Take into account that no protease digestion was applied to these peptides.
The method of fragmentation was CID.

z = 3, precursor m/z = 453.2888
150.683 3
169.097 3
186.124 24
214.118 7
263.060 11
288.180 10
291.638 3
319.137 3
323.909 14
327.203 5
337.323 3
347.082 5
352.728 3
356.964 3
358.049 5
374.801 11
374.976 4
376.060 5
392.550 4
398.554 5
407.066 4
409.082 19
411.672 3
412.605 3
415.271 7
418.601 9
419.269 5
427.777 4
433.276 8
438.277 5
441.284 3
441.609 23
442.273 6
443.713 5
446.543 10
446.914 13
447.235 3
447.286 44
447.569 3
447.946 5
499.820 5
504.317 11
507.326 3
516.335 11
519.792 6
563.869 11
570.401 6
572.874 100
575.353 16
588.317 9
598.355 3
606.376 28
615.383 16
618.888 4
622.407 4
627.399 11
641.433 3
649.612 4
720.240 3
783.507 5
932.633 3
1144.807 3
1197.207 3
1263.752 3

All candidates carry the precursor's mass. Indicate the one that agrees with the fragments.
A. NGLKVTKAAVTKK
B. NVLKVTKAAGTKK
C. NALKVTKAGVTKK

Answer: B

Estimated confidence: high
Peaks accounted for: 433.276 -> y4, 504.317 -> y5, 575.353 -> y6, 288.180 -> y6^2, 516.335 -> y10^2, 572.874 -> y11^2, 622.407 -> y12^2, 214.118 -> b2, 327.203 -> b3, 783.507 -> b7, 427.777 -> b8^2, 606.376 -> b12^2, 415.271 -> y4-18, 507.326 -> y10-18^2, 563.869 -> y11-18^2, 438.277 -> b4-17, 419.269 -> b8-17^2, 186.124 -> a2, 447.286 -> parent-18^3